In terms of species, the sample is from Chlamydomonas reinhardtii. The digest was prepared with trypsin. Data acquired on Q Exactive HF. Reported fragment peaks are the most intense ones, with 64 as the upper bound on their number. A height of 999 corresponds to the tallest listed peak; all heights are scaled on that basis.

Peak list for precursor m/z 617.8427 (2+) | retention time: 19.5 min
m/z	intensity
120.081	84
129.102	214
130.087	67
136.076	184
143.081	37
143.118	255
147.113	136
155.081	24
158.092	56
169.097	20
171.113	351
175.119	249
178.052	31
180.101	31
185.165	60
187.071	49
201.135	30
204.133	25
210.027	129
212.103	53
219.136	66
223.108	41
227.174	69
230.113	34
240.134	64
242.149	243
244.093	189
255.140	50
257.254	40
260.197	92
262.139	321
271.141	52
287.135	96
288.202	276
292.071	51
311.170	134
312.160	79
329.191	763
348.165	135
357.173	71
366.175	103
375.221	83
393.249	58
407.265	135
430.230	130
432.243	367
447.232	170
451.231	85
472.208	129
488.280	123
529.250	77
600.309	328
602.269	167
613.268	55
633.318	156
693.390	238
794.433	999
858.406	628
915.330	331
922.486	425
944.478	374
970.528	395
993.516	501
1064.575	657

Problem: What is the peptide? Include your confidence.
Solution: AVAAQTNATFLK - high

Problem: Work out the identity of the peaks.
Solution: 147.11 y1 | 260.20 y2 | 407.27 y3 | 693.39 y6 | 794.43 y7 | 1064.58 y10 | 171.11 b2 | 242.15 b3 | 129.10 y1-H2O | 130.09 y1-NH3 | 143.12 a2 | 271.14 AAQ internal | 287.14 TNA internal | 120.08 imm F

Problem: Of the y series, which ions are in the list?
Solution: y1, y2, y3, y6, y7 and y10.

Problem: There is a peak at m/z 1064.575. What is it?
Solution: The signal at m/z 1064.575 is annotated y10: the last 10 residues (AAQTNATFLK), charge 1+.

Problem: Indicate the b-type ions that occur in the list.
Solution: b2 and b3.

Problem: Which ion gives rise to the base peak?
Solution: The annotation at m/z 794.433 is y7, which stands for the last 7 residues (TNATFLK), charge 1+.